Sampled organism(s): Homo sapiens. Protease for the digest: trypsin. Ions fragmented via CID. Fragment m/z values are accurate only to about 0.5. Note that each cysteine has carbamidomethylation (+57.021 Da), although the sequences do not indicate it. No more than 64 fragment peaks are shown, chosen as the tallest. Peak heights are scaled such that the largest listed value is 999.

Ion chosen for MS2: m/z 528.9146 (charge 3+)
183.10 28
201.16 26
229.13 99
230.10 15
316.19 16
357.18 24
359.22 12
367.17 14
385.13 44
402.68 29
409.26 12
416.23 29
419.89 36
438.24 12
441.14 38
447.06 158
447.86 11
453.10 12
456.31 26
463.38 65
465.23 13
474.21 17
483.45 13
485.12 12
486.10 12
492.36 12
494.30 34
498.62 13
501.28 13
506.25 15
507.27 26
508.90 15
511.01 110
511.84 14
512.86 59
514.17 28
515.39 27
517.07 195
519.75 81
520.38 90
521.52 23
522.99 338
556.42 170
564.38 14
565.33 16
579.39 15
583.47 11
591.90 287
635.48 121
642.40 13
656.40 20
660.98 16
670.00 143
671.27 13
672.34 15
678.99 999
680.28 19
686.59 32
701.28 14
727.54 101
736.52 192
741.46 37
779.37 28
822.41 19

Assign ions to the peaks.
201.16	a2
229.13	b2
385.13	b4-H2O
419.89	y6++
447.06	y12-H2O+++
456.31	b5-H2O
463.38	y7++
512.86	y8++
520.38	y4-H2O
521.52	y4-H2O M+1
522.99	precursor-H2O+++
556.42	y9++
591.90	y10++
635.48	y11++
670.00	y12-H2O++
678.99	y12++
727.54	y13-H2O++
736.52	y13++

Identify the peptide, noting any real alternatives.
LDSSASVSHYEFSR, probability 99%

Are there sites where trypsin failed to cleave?
There are none.